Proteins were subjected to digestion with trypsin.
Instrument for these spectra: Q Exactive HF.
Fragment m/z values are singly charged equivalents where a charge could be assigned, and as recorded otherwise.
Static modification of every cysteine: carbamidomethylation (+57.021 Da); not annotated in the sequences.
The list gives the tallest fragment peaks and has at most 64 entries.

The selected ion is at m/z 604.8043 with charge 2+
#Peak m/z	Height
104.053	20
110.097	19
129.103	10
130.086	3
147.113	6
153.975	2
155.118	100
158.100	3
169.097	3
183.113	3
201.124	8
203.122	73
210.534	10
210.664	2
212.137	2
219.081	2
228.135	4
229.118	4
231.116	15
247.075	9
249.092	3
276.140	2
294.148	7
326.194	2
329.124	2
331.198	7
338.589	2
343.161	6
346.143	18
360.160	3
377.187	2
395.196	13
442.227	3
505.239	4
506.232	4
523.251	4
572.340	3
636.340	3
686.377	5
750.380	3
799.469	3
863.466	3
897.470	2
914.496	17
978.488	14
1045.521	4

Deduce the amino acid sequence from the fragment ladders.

Precursor at m/z 604.8043 and 2+, hence neutral mass 1207.594 Da.

Beginning at water plus a proton (19.018), read the y ions from the C-terminus:
y1 147.113: +128.095 = K
y2 294.148: +147.035 = M(+15.99)
y3 395.196: +101.048 = T
y4 523.251: +128.055 = Q
y5 636.340: +113.089 = L/I
y6 750.380: +114.040 = N
y7 863.466: +113.086 = L/I
y8 978.488: +115.022 = D
Subtract the last y ion from the whole peptide (MH+): 230.11 = a gap that may be M + V (this step gives no order)

In the b series, reading runs from the N-terminus and begins at a proton (1.007):
b2 231.116: +230.109 = a gap that may be E + T, or M + V (this step gives no order)
b3 346.143: +115.027 = D

These steps get as far as [gap 230.109]DLNLQTM(+15.99)K, leaving the gaps open. Mass does not tell L from I, so L stands for either.

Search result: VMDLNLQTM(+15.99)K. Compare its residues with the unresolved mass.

VM weighs 230.109, for the gap of 230.109.
The peptide's calculated mass is 1207.594 Da.

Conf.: very high
Identified fragments: {"y1": 147.113, "y2": 294.148, "y3": 395.196, "y4": 523.251, "y5": 636.340, "y6": 750.380, "y7": 863.466, "y8": 978.488, "b2": 231.116, "b3": 346.143, "y1-H2O": 129.103, "y1-NH3": 130.086, "y2-H2O": 276.140, "y3-CH4SO": 331.198, "y3-H2O": 377.187, "y4-H2O": 505.239, "y4-NH3": 506.232, "y5-CH4SO": 572.340, "y7-CH4SO": 799.469, "y8-CH4SO": 914.496, "a2": 203.122, "internal DL-CO": 201.124, "internal MD-CO": 219.081, "internal LN": 228.135, "internal DL": 229.118, "internal MD": 247.075, "internal TM(+15.99)": 249.092, "internal DLN": 343.161, "internal MDL": 360.160, "imm M": 104.053}